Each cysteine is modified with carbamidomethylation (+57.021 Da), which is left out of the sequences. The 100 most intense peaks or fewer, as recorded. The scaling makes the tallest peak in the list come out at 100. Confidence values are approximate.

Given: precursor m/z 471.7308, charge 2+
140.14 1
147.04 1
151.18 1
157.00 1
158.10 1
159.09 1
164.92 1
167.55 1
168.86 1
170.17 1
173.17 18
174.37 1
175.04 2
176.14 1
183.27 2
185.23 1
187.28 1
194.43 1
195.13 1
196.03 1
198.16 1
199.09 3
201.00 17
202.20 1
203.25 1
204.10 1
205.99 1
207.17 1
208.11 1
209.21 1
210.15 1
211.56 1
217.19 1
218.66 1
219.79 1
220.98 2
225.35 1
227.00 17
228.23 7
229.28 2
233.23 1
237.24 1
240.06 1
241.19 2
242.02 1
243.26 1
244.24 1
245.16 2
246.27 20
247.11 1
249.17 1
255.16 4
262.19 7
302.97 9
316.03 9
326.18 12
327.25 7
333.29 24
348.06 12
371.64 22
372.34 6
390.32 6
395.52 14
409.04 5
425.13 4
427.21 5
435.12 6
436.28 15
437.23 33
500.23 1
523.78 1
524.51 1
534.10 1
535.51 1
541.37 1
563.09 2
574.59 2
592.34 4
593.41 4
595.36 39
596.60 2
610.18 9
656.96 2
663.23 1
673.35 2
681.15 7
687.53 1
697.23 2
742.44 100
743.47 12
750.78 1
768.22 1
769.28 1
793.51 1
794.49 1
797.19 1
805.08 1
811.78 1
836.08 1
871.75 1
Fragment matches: y1 175.04, y2 262.19, y3 333.29, y5 595.36, y6 742.44, y6++ 371.64, b2 201.00, b3 348.06, b5 610.18, b6 681.15, y2-NH3 245.16, y3-NH3 316.03, b5-H2O 592.34, a2 173.17, y6 M+1 743.47
Best match: SLFMMASR [confident]
PTMs: none | Elemental formula: C40H67N11O11S2 | Bonds covered: 5 of 7 | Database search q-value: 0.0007 | Neutral mass: 941.447 Da

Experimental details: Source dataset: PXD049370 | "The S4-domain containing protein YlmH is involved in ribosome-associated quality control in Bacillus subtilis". Sample from Bacillus subtilis subsp. subtilis str. 168. Protease used: trypsin. Note that the instrument was Q Exactive Plus. Fragments were measured at unit resolution, so match them within 0.5 m/z.